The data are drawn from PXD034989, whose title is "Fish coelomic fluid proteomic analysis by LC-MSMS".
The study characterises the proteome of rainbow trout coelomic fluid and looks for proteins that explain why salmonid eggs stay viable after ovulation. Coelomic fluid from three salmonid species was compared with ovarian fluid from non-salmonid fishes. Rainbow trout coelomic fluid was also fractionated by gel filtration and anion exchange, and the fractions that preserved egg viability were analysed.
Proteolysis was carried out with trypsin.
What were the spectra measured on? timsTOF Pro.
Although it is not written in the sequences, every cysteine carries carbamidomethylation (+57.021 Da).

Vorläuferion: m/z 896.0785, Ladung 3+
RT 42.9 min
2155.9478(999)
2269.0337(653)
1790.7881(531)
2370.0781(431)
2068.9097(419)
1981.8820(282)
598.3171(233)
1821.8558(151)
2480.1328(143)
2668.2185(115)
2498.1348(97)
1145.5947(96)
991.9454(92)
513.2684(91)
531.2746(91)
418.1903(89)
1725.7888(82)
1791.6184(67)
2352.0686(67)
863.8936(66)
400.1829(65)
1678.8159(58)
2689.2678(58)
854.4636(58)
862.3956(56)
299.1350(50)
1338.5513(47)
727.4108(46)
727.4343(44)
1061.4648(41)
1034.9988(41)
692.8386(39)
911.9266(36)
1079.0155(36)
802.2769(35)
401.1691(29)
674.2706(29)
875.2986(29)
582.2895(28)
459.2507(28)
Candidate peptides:
  TSQTLSGCSSCVSWYQQKPGEAPK, fairly confident
Calculated monoisotopic mass: 2685.2163 Da | Bonds covered: 9 of 23 | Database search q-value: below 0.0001 | Neutral mass: 2685.214 Da | Residues whose order the peaks leave open: G7-W14, Y15-Q16, Q17-K18, P19-K24
Peak identities: b3-H2O 299.1350 | b4-H2O 400.1829 | b4-NH3 401.1691 | b4 418.1903 | b5-H2O 513.2684 | b5 531.2746 | y6 598.3171 | y8 854.4636 | y23^3 862.3956 | y10 1145.5947 | y18 2068.9097 | y19 2155.9478 | y20 2269.0337 | y21-H2O 2352.0686 | y21 2370.0781 | y22-H2O 2480.1328 | y22 2498.1348